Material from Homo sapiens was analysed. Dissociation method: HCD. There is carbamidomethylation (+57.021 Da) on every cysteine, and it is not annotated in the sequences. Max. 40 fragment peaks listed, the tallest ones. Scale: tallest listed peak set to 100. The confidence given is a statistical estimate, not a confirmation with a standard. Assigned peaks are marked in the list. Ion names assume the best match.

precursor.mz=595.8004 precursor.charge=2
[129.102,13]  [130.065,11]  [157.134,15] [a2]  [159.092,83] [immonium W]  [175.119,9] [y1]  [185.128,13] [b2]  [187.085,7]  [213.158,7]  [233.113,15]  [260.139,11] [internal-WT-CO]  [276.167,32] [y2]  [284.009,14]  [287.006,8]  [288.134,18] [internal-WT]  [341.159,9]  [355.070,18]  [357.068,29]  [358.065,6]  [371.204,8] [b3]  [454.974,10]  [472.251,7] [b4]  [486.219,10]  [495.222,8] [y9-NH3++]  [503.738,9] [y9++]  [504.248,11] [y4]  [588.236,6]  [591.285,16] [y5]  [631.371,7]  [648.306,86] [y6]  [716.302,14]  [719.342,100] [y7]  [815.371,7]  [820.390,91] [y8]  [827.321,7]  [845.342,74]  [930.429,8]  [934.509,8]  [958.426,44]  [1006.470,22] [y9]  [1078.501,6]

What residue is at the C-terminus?
The residue is arginine (R).

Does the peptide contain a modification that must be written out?
No modifications to list.

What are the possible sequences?
LAWTAGSNNTR [99%]

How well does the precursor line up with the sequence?
The calculated value is m/z 595.7993, and the resulting error is +1.9 ppm.